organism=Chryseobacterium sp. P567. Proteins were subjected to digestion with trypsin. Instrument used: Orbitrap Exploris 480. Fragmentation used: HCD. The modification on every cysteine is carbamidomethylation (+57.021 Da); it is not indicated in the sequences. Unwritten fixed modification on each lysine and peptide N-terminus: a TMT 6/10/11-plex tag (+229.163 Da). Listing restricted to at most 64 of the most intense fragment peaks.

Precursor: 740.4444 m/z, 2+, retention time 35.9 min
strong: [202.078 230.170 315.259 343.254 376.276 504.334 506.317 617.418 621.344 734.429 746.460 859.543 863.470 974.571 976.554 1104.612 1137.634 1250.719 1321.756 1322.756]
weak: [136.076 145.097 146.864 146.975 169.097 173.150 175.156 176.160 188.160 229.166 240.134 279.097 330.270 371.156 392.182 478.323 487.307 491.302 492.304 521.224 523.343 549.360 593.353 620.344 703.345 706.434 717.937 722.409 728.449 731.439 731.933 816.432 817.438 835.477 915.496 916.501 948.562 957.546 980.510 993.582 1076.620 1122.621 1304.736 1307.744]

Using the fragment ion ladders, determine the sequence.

Precursor: m/z 740.4444; charge: 2+; neutral mass: 1478.874 Da.

For the y series, read from the C-terminus and start from water plus a proton (19.018):
y1 376.276: +357.258 = K(+229.16)
y2 504.334: +128.058 = Q
y3 617.418: +113.084 = L/I
y4 746.460: +129.042 = E
y5 859.543: +113.083 = L/I
y6 974.571: +115.028 = D
y7 1137.634: +163.063 = Y
From: last y ion; to: whole peptide (MH+); difference: 342.25 = L/I with the terminal +229.16

Here is the b series, read from the N-terminus and starting from a proton (1.007):
b1 343.254: +342.247 = L/I with the terminal +229.16
b2 506.317: +163.063 = Y
b3 621.344: +115.027 = D
b4 734.429: +113.085 = L/I
b5 863.470: +129.041 = E
b6 976.554: +113.084 = L/I
b7 1104.612: +128.058 = Q
Step from the final b ion to the whole peptide (MH+ - H2O): 357.26 = K(+229.16)

The matched peptide reads LYDIELQK and has a calculated mass of 1478.875 Da. Telling L from I takes more than these masses.

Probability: 0.99
Fragment ions: [(376.28, "y1"), (504.33, "y2"), (617.42, "y3"), (746.46, "y4"), (859.54, "y5"), (974.57, "y6"), (1137.63, "y7"), (343.25, "b1"), (506.32, "b2"), (621.34, "b3"), (734.43, "b4"), (863.47, "b5"), (976.55, "b6"), (1104.61, "b7"), (487.31, "y2-NH3"), (728.45, "y4-H2O"), (957.55, "y6-NH3"), (315.26, "a1"), (478.32, "a2"), (593.35, "a3"), (706.43, "a4"), (835.48, "a5"), (948.56, "a6"), (1076.62, "a7"), (731.44, "parent-H2O^2"), (731.93, "parent-NH3^2"), (279.10, "YD internal"), (392.18, "YDI internal"), (521.22, "YDIE internal"), (136.08, "Imm-Y"), (230.17, "cleaved tag")]